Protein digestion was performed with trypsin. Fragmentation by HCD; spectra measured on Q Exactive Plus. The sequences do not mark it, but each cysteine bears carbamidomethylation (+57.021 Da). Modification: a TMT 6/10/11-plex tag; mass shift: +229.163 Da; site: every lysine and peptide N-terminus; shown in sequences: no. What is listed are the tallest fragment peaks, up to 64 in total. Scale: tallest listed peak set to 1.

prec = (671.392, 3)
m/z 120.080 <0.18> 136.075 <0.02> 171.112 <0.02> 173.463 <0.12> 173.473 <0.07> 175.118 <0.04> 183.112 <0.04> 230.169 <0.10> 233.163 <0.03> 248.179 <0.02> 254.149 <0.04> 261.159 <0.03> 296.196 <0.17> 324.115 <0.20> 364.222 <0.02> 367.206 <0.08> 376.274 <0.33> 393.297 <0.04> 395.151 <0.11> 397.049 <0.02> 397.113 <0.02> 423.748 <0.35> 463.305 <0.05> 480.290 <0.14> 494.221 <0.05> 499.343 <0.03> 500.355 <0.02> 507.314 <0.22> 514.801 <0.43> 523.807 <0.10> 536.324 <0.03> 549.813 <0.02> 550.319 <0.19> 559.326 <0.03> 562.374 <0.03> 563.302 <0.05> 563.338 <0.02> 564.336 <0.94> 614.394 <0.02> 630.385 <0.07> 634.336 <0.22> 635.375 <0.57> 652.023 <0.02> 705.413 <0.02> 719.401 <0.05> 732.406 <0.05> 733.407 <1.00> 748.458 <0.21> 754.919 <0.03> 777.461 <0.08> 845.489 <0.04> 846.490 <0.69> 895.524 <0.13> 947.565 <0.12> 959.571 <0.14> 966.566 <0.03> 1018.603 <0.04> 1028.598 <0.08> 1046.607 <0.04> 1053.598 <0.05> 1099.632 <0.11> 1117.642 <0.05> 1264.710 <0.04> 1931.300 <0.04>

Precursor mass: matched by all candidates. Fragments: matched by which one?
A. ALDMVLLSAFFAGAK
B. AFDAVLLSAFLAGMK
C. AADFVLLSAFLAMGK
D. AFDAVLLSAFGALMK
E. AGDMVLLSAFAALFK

AFDAVLLSAFLAGMK (B). Matching b and y ions: 1 for A, 16 for B, 14 for C, 14 for D and 1 for E.

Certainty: almost certain
Fragment matches: 120.080 is Imm-F | 171.112 is AV internal | 230.169 is tag ion | 233.163 is FL-28 internal | 261.159 is FL internal | 376.274 is y1 | 507.314 is y2 | 563.302 is b3 | 564.336 is y3 | 634.336 is b4 | 635.375 is y4 | 705.413 is a5 | 733.407 is b5 | 748.458 is y5 | 846.490 is b6 | 895.524 is y6 | 959.571 is b7 | 966.566 is y7 | 1028.598 is b8-18 | 1046.607 is b8 | 1053.598 is y8 | 1099.632 is b9-18 | 1117.642 is b9 | 1264.710 is b10